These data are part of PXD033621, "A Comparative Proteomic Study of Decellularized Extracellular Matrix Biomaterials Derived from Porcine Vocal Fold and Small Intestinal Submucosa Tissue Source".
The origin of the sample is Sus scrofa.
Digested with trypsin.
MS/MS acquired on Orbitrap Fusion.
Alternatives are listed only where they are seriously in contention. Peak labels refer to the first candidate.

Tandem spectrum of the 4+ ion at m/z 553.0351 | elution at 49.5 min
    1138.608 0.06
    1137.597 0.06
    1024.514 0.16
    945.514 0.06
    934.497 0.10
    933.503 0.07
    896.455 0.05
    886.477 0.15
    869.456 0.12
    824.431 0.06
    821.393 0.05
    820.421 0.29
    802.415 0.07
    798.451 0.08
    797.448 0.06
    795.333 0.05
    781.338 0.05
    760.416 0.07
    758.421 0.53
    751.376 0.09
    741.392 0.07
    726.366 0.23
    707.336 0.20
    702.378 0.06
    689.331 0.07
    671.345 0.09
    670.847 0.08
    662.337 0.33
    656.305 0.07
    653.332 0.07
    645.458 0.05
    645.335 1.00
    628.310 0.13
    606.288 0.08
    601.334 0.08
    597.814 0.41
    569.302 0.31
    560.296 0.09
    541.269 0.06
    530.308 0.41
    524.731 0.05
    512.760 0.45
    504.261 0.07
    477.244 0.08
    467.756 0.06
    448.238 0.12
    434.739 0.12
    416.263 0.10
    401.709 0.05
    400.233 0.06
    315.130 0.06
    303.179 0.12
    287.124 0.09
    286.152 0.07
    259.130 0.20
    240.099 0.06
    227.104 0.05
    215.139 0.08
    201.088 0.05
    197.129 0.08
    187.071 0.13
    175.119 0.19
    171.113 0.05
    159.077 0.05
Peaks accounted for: internal AD-28 (159.077), internal VA (171.113), y1 (175.119), internal AD (187.071), internal AE (201.088), y2-17 (286.152), y2 (303.179), internal GEQ (315.130), y3 (416.263), y7-18^2+ (434.739), b8^2+ (448.238), b9^2+ (512.760), y4 (530.308), b10-18^2+ (560.296), b10^2+ (569.302), b11^2+ (597.814), y5-17 (628.310), y5 (645.335), b12-18^2+ (653.332), b12^2+ (662.337), b13^2+ (726.366), y6-17 (741.392), y6 (758.421), b7 (824.431), y7-17 (869.456), y7 (886.477), b9 (1024.514), b10 (1137.597), b10 isotope (1138.608)
Likeliest peptide: KK(+58.01)HADSVAELGEQIDNLQR
Assignment confidence: 0.35
Lower-ranked matches: K(+58.01)KHADSVAELGEQIDNLQR - 0.35
The peaks do not settle the modification site.